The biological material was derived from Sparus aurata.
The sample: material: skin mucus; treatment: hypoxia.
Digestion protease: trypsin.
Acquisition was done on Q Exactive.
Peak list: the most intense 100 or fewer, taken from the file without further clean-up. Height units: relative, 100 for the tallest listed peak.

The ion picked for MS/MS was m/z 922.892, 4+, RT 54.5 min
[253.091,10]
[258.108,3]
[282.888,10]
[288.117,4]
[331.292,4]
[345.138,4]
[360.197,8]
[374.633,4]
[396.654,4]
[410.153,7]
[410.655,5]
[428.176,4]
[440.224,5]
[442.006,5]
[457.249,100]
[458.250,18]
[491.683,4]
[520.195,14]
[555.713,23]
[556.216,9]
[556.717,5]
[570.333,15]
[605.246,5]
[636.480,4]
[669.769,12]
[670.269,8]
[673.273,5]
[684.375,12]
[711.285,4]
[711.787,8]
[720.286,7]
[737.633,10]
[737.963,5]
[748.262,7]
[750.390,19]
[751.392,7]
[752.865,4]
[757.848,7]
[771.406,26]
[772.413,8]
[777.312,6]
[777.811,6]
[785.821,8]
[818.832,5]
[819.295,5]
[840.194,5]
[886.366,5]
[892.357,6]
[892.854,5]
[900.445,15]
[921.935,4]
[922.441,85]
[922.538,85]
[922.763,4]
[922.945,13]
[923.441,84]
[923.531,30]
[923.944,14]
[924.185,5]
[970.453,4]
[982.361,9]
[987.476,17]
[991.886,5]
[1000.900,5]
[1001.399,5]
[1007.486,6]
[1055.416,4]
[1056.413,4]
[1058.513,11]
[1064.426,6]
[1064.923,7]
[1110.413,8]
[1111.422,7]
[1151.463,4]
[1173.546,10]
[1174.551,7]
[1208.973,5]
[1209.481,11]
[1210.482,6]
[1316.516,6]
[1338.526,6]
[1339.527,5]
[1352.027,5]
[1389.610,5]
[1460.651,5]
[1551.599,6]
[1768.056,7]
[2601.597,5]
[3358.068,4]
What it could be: {"DHEDNHAYGAVETNTETDQTADTDASESNLPANR": 0.99}
Formula: C147H222N46O66
Intensity explained: 52%
Bonds covered: 23 of 33
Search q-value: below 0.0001
Protein's organism: Sparus aurata
Precursor neutral mass: 3687.539 Da
Interpreted peaks:
- 253.091: b2+
- 288.117: internal-TAD
- 345.138: internal-ETN
- 360.197: y3+
- 374.633: b6++
- 410.153: b7++
- 410.655: b7++ M+1
- 440.224: y4-NH3+
- 457.249: y4+
- 458.250: y4+ M+1
- 491.683: b8++
- 520.195: b9++
- 555.713: b10++
- 556.216: b10++ M+1
- 556.717: b10++ M+2
- 570.333: y5+
- 605.246: b11++
- 669.769: b12++
- 670.269: b12++ M+1
- 684.375: y6+
- 711.285: b13-H2O++
- 711.787: b13-H2O++ M+1
- 720.286: b13++
- 748.262: b6+
- 771.406: y7+
- 772.413: y7+ M+1
- 777.312: b14++
- 777.811: b14++ M+1
- 818.832: b15-H2O++
- 819.295: b7+
- 892.357: b16++
- 892.854: b16++ M+1
- 900.445: y8+
- 970.453: y9-NH3+
- 982.361: b8+
- 987.476: y9+
- 991.886: b18-NH3++
- 1055.416: b19-H2O++
- 1058.513: y10+
- 1064.426: b19++
- 1064.923: b19++ M+1
- 1110.413: b10+
- 1111.422: b10+ M+1
- 1173.546: y11+
- 1174.551: y11+ M+1
- 1209.481: b11+
- 1210.482: b11+ M+1
- 1338.526: b12+
- 1339.527: b12+ M+1
- 1389.610: y13+
- 1460.651: y14+
- 1551.599: b29-NH3++